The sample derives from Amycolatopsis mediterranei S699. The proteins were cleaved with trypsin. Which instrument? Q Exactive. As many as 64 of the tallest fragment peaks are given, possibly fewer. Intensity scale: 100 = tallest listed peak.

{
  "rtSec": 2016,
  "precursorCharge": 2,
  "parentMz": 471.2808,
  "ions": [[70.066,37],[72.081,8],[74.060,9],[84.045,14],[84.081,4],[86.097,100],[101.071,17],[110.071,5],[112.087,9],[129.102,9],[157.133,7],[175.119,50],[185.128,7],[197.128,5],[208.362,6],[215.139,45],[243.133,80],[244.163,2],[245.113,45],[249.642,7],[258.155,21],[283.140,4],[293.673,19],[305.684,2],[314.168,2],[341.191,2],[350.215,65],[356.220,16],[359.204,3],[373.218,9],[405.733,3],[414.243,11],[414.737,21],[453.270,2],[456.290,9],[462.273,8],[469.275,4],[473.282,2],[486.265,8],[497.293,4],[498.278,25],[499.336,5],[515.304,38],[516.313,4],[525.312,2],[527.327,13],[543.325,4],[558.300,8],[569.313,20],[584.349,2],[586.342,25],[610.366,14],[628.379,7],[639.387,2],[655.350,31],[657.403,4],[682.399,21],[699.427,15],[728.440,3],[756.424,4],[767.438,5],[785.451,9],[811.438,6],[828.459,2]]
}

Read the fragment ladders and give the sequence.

The precursor ion at m/z 471.2808 carries charge 2+, so its neutral mass is 940.547 Da.

y ions read from the C-terminal end; the starting point is water plus a proton (19.018):
y1 175.119: +156.101 = R
y? 515.304: +340.185 = a gap that this step does not resolve
y? 586.342: +71.038 = A
y? 699.427: +113.085 = L/I
y? 828.459: +129.032 = E
Beyond the last y ion, up to the whole peptide (MH+): 113.10 = L/I

b ladder, read from the N-terminal end, beginning with a proton (1.007):
b2 243.133: +242.126 = tentatively E + L/I, or K + N, order unknown
b3 356.220: +113.087 = L/I
b? 767.438: +411.218 = a gap that this step does not resolve
Delta (MH+ - H2O - last b): 156.11 = R

So far the sequence reads LELA{340.185}R, with masses in place of the unread parts. Read L as L or I.

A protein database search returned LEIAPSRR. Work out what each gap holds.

340.185 = PSR (calculated 340.186)
Whole peptide: calculated 940.545 Da, measured 940.547.

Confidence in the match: 0.99
Peak labels:
* 86.097 = L/I immonium
* 243.133 = b2
* 350.215 = y6^2+
* 175.119 = y1
* 215.139 = a2
* 515.304 = y4
* 70.066 = P immonium
* 498.278 = y4-NH3
* 586.342 = y5
* 258.155 = y4^2+
* 682.399 = y6-NH3
* 414.737 = y7^2+
* 569.313 = y5-NH3
* 293.673 = y5^2+
* 356.220 = b3
* 699.427 = y6
* 84.045 = E-H2O immonium
* 112.087 = R-NH3 immonium
* 462.273 = precursor-H2O^2+
* 249.642 = y4-NH3^2+
* 157.133 = int(IA-CO)
* 185.128 = int(IA)
* 811.438 = y7-NH3
* 767.438 = b7
* 497.293 = y4-H2O
* 405.733 = y7-H2O^2+
* 314.168 = int(EIA)
* 828.459 = y7
* 341.191 = int(PSR)